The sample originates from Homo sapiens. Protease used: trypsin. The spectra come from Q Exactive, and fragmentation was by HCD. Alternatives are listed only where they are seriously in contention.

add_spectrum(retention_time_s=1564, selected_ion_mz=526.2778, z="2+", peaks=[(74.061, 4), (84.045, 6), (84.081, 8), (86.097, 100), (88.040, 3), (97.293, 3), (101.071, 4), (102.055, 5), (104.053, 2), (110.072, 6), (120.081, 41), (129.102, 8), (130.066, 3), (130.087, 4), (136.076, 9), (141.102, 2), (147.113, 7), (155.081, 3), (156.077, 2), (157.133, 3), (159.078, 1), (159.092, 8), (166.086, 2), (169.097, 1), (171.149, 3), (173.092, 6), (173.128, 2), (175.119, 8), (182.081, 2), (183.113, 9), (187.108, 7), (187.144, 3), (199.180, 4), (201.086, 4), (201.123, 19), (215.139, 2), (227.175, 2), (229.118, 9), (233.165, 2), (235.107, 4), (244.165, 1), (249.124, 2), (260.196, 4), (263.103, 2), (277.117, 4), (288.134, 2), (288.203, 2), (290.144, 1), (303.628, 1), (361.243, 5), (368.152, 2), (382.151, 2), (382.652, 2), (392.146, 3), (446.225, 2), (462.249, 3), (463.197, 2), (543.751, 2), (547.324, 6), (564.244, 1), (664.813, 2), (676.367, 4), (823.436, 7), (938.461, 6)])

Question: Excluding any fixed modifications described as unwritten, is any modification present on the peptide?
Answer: No reportable modification.

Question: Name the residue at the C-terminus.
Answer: The residue is lysine (K).

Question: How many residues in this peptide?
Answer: The peptide is 8 residues long.

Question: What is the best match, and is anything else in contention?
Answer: LDFEWTLK
Confidence: 0.99
Alternatives: none in contention

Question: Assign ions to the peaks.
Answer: Imm-T 74.061, Imm-E-H2O 84.045, Imm-K-NH3 84.081, Imm-L/I 86.097, Imm-D 88.040, Imm-E 102.055, Imm-F 120.081, y1-H2O 129.102, y1-NH3 130.087, y1 147.113, Imm-W 159.092, internal-TL-CO 187.144, a2 201.123, internal-TL 215.139, b2 229.118, internal-DF-CO 235.107, internal-FE-CO 249.124, y2 260.196, internal-DF 263.103, internal-FE 277.117, internal-WT 288.134, y3 361.243, internal-DFE 392.146, internal-FEW 463.197, y4 547.324, internal-FEWT 564.244, y5 676.367, y6 823.436, y7 938.461

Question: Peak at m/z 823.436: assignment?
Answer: m/z 823.436 represents y6, namely the last 6 residues (FEWTLK), charge 1+.

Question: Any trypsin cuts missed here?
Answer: None.

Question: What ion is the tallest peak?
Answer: What appears at m/z 86.097 is Imm-L/I, namely the immonium ion of leucine or isoleucine.